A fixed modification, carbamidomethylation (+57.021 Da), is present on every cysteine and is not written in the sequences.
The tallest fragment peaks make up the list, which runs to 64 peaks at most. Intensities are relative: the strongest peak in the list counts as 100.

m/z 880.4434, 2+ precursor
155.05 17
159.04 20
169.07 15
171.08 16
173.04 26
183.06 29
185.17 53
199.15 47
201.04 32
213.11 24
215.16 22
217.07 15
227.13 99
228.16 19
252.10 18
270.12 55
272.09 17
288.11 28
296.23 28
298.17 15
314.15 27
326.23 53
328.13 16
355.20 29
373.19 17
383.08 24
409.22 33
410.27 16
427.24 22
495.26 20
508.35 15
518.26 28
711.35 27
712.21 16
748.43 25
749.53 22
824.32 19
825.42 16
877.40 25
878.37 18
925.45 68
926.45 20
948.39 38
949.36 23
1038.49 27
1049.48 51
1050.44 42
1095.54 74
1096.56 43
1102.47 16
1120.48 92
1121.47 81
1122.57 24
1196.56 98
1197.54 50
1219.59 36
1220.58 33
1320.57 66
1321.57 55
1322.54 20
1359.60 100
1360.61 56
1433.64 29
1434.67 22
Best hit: EASIYTGITLSEYFR(+10.01), probability 99%
Theoretical neutral mass: 1758.8704 Da | Error: +1.1 ppm | Matched intensity: 44% | Protein: V-type proton ATPase catalytic subunit A (ATP6V1A, P38606) | Position in protein: 324-338
Peak assignments: 185.17 -> y1 | 495.26 -> y3 | 711.35 -> y5 | 824.32 -> y6 | 925.45 -> y7 | 1038.49 -> y8 | 1095.54 -> y9 | 1196.56 -> y10 | 1359.60 -> y11 | 201.04 -> b2 | 288.11 -> b3 | 1049.48 -> b10 | 314.15 -> y2-H2O | 183.06 -> b2-H2O | 270.12 -> b3-H2O | 383.08 -> b4-H2O | 173.04 -> a2 | 373.19 -> a4 | 926.45 -> y7 isotope | 1050.44 -> b10 isotope | 1096.56 -> y9 isotope | 1197.54 -> y10 isotope | 1360.61 -> y11 isotope

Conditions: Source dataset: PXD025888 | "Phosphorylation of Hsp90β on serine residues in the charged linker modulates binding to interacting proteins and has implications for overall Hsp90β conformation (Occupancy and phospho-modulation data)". Species sampled: Homo sapiens. Acquisition instrument: Orbitrap Fusion. Low-resolution MS/MS; allow 0.5 m/z on fragment masses.